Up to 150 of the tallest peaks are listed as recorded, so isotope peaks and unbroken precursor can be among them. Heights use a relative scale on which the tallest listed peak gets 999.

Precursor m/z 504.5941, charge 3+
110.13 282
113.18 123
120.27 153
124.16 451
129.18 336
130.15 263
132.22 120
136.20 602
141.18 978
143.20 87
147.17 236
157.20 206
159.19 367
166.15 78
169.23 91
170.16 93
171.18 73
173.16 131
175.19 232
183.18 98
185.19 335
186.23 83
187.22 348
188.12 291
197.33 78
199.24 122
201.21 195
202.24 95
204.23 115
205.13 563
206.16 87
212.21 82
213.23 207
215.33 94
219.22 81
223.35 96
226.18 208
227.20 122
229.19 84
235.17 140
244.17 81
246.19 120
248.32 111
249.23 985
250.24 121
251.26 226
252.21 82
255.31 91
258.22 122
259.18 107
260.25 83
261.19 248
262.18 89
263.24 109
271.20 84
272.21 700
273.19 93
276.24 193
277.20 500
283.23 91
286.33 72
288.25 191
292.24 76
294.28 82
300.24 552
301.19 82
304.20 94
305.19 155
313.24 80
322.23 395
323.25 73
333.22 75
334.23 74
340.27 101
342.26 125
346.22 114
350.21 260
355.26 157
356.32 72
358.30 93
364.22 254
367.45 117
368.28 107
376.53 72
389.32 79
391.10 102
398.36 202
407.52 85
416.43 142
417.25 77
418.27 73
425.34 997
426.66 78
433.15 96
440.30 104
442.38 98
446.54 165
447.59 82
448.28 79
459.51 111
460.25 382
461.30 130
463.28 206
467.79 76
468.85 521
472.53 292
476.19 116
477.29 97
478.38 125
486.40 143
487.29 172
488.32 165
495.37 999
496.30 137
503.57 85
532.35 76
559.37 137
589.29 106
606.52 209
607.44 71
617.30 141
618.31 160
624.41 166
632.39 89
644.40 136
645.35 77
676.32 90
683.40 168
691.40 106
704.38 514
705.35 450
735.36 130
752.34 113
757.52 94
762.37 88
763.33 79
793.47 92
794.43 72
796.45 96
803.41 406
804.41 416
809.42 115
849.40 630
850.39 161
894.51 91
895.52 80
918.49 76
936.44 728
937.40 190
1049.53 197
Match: IWYISPQEPHNK
Reliability: confident, 99%
Other candidates: none found
Monoisotopic mass: 1510.7569 Da
Share of listed intensity explained: 30%
Cleavages seen: 10 of 11
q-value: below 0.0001
Order taken from the database: I1-W2
Matched peaks: imm. H 110.13, y(1)-H2O 129.18, imm. Y 136.20, y(1) 147.17, imm. W 159.19, y(2) 261.19, a(2) 272.21, b(2) 300.24, y(3) 398.36, y(7)++ 425.34, b(3) 463.28, y(8)++ 468.85, y(4) 495.37, y(4) M+1 496.30, y(5) 624.41, b(11)++ 683.40, y(6) 752.34, y(7) 849.40, y(7) M+1 850.39, y(8)-H2O 918.49, y(8) 936.44, y(8) M+1 937.40, y(9) 1049.53

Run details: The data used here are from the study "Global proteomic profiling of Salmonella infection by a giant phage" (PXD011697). In terms of species, the sample is from Salmonella phage SPN3US. Conditions of this sample: material: cells; medium: M9CA medium with glucose. Enzyme used for proteolysis: trypsin. The peptides were measured on Orbitrap Fusion Lumos. Fragment masses are of low resolution, good to about 0.5 m/z.